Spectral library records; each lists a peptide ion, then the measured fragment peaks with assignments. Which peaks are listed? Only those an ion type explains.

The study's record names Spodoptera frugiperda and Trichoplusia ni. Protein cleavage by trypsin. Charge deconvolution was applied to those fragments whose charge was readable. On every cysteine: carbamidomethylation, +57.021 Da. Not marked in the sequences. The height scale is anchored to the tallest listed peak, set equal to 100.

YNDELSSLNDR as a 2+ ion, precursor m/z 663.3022
  136.0757[100] <Imm-Y>
  158.0921[3] <y1-NH3>
  175.1190[33] <y1>
  202.0831[5] <int(ND-CO)>
  230.0773[11] <int(ND)>
  245.0767[7] <int(DE)>
  250.1192[5] <a2>
  261.0869[10] <b2-NH3>
  278.1139[16] <b2>
  290.1457[3] <y2>
  359.1205[6] <int(NDE)>
  376.1134[7] <b3-NH3>
  393.1403[13] <b3>
  404.1894[7] <y3>
  517.2764[6] <y4>
  604.3052[16] <y5>
  674.3060[3] <y6-NH3>
  691.3363[47] <y6>
  804.4201[27] <y7>
  915.4465[5] <y8-H2O>
  933.4622[15] <y8>
  1048.4897[25] <y9>
  1145.5126[3] <y10-NH3>
  1162.5321[6] <y10>
Posterior probability: 99%

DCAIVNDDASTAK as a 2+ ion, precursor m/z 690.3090
  129.1025[36] <y1-H2O>
  130.0866[16] <y1-NH3>
  147.1130[31] <y1>
  201.1239[9] <y2-NH3>
  218.1501[13] <y2>
  248.0701[12] <a2>
  276.0652[68] <b2>
  319.1993[11] <y3>
  347.1019[100] <b3>
  406.2301[21] <y4>
  416.1395[15] <int(NDDA)>
  460.1865[13] <b4>
  477.2679[20] <y5>
  592.2933[17] <y6>
  707.3185[11] <y7>
  821.3641[43] <y8>
  920.4316[72] <y9>
  1033.5160[22] <y10>
  1104.5527[17] <y11>
Posterior probability: 99%

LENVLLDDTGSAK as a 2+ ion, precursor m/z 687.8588
  129.1024[21] <y1-H2O>
  130.0864[9] <y1-NH3>
  147.1128[18] <y1>
  185.1649[25] <int(VL-CO)>
  186.1237[68] <int(NV-CO)>
  199.1804[8] <int(LL-CO)>
  213.1597[12] <int(VL)>
  214.1186[30] <int(NV)>
  215.1390[83] <a2>
  216.0979[5] <int(GSA)>
  218.1499[13] <y2>
  226.0825[10] <int(EN-H2O)>
  227.1754[8] <int(LL)>
  243.1338[92] <b2>
  244.0929[21] <int(EN)>
  305.1819[18] <y3>
  325.1505[10] <int(ENV-H2O)>
  327.2021[18] <int(NVL)>
  343.1611[15] <int(ENV)>
  357.1769[88] <b3>
  362.2035[28] <y4>
  428.2509[27] <a4>
  439.2196[6] <b4-NH3>
  456.2452[20] <b4>
  463.2512[58] <y5>
  578.2783[38] <y6>
  693.3045[55] <y7>
  788.3779[7] <y8-H2O>
  806.3885[89] <y8>
  901.4595[9] <y9-H2O>
  919.4719[100] <y9>
  1018.5416[17] <y10>
  1115.5569[5] <y11-NH3>
  1132.5841[23] <y11>
Posterior probability: 99%